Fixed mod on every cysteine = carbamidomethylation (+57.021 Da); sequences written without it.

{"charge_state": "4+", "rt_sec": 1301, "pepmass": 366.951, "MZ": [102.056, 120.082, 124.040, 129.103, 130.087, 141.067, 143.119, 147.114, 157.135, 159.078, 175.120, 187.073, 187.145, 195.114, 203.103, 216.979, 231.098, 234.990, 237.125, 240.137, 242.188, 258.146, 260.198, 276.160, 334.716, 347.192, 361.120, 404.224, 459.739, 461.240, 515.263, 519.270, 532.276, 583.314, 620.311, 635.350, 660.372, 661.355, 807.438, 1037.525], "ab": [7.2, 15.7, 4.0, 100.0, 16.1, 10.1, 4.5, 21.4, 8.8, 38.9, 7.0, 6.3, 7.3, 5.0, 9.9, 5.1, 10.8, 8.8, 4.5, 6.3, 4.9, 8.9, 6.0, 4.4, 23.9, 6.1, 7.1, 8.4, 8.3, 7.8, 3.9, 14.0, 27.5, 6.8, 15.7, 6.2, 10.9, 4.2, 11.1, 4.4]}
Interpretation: DALKTEFKANAEK - secure, 99%
Modifications: none
Chemical formula: C64H105N17O22
Calculated mass: 1463.7620 Da
Share of listed intensity explained: 72%
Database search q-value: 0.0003
Neutral mass: 1463.775 Da
Peak labels: {"102.056": "E immonium", "120.082": "F immonium", "129.103": "y1-H2O", "130.087": "y1-NH3", "147.114": "y1", "159.078": "a2", "187.073": "b2", "203.103": "internal TE-CO", "231.098": "internal TE", "242.188": "internal LK", "258.146": "y2-H2O", "276.160": "y2", "347.192": "y3", "404.224": "y7^2+", "459.739": "y8-H2O^2+", "461.240": "y4", "519.270": "y9^2+", "532.276": "y5", "583.314": "y10^2+", "660.372": "y6", "807.438": "y7", "1037.525": "y9"}

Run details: Conditions of this sample: run type: standard; material: synthetic tryptic peptide pool. Spectra from Orbitrap Fusion ETD, fragmentation method HCD. No biological sample was used; the peptides were synthesised.